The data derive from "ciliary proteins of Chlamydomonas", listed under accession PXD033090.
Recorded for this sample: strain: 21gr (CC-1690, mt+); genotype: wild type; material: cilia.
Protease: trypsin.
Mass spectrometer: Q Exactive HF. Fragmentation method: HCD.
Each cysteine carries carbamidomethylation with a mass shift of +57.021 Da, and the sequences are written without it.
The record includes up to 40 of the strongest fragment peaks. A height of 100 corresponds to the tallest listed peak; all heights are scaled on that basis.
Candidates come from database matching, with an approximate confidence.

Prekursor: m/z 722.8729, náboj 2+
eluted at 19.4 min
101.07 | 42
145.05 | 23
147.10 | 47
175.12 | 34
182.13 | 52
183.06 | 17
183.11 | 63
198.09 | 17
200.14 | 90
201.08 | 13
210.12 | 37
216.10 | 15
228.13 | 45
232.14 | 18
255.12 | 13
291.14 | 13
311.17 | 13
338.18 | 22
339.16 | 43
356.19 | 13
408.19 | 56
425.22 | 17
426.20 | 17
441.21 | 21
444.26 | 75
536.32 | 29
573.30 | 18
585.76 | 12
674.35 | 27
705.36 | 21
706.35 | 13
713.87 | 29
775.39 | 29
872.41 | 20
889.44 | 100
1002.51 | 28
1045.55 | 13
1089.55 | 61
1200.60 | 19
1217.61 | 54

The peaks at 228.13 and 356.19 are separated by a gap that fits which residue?
The gap amounts to 128.06; the matching residue is glutamine (Q) at residue mass 128.06.

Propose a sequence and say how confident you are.
1) QVQSINTTEPTAR - confident

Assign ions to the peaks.
  101.07 a1
  175.12 y1
  198.09 int. QS-H2O
  200.14 a2
  210.12 b2-H2O
  216.10 int. QS
  228.13 b2
  338.18 b3-H2O
  339.16 b3-NH3
  356.19 b3
  425.22 b4-H2O
  426.20 b4-NH3
  444.26 y4
  573.30 y5
  674.35 y6
  713.87 p-H2O++
  775.39 y7
  872.41 y8-NH3
  889.44 y8
  1002.51 y9
  1089.55 y10
  1217.61 y11

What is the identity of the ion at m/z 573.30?
The ion y5 accounts for m/z 573.30: the last 5 residues (EPTAR), charge 1+.

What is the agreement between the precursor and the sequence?
Computed m/z 722.8732, giving -0.4 ppm error.

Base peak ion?
The annotation at m/z 889.44 is y8, which stands for the last 8 residues (NTTEPTAR), charge 1+.